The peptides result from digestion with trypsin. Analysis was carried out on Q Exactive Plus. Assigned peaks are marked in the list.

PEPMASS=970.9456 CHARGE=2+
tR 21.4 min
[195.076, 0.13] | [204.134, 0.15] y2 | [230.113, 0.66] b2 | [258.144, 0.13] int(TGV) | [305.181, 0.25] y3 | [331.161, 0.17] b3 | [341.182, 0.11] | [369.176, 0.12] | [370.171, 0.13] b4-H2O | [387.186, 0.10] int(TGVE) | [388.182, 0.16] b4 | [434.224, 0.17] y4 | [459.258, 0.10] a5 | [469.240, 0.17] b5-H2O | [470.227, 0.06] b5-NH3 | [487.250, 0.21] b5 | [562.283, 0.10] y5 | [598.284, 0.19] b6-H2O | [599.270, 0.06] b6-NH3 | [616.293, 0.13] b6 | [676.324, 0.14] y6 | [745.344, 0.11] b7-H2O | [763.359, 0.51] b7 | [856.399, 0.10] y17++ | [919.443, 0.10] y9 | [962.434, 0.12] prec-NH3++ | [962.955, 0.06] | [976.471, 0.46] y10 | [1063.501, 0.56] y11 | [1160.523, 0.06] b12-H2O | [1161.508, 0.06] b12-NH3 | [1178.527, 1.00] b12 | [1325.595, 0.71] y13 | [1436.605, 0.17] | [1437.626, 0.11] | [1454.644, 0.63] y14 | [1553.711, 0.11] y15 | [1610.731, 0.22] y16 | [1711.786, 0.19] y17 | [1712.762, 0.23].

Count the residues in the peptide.
19 residues long.

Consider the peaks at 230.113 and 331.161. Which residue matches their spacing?
Measured gap 101.048 versus residue mass 101.048: a match to threonine (T).

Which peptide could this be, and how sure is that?
TQTGVEFN[+0.9840]SGGVSNQETGK
Confidence: 99%

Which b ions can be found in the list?
b2, b3, b4, b5, b6, b7 and b12.

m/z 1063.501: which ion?
The annotation at m/z 1063.501 is y11, which stands for the last 11 residues (SGGVSNQETGK), charge 1+.

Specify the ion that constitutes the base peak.
At m/z 1178.527: b12, corresponding to the first 12 residues (TQTGVEFNSGGV), charge 1+.

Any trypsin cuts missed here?
No site was missed.